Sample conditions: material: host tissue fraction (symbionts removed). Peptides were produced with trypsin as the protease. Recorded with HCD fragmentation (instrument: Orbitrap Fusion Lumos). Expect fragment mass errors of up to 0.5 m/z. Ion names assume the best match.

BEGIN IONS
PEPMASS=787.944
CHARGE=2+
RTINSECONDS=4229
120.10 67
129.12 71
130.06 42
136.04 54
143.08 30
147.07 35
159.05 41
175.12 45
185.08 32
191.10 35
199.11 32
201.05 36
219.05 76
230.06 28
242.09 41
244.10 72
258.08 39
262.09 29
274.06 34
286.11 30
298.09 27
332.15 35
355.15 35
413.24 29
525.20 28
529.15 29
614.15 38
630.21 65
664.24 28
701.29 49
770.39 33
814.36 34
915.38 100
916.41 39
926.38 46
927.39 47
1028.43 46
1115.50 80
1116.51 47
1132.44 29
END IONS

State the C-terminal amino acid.
It is lysine (K).

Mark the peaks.
imm(F) 120.10
y1 147.07
a2 191.10
b2-H2O 201.05
b2 219.05
y2 244.10
b3 332.15
b5-H2O 529.15
y6 630.21
y7 701.29
y8 814.36
y9 915.38
y9+i 916.41
y10 1028.43
y11 1115.50
y11+i 1116.51

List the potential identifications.
#1 AFIQSITLAGTVEPK | 99%